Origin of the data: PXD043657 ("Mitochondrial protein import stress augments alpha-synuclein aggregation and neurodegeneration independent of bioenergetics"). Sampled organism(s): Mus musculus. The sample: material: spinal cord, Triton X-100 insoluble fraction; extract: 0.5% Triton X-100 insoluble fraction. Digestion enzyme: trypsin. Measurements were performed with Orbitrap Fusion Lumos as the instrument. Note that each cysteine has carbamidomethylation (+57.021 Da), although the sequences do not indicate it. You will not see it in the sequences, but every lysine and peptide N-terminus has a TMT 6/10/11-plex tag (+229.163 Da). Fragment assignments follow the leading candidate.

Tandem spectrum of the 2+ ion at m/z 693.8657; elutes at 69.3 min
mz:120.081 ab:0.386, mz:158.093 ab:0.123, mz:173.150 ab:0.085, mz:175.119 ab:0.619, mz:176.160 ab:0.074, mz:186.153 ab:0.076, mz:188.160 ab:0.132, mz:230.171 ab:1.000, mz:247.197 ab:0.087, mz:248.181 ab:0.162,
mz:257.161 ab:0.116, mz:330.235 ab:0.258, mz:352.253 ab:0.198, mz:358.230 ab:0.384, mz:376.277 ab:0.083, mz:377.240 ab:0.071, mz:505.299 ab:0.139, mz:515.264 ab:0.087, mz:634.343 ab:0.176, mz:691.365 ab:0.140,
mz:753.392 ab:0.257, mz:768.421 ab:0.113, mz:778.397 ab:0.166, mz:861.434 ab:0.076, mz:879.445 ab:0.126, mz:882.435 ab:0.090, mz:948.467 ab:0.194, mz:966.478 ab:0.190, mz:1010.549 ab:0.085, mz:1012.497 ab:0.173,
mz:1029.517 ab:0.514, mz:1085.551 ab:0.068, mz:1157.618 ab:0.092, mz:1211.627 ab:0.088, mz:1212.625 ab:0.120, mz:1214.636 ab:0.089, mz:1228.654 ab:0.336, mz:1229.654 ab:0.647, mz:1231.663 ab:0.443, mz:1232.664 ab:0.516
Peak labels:
- 120.08: immonium F
- 158.09: y1-NH3
- 175.12: y1
- 230.17: tag ion
- 257.16: y2-NH3
- 330.24: a1
- 358.23: b1
- 505.30: b2
- 634.34: b3
- 691.37: b4
- 753.39: y7
- 778.40: b5
- 861.43: b6-H2O
- 879.45: b6
- 882.44: y8
- 948.47: b7-H2O
- 966.48: b7
- 1212.63: b9
Proposed sequence: QFEGSTSFVR
Conf.: near certain, 99%
Bond coverage: 8 of 9 | Protein's organism: Mus musculus | Neutral mass: 1385.717 Da | Order not shown by the fragments: F8-V9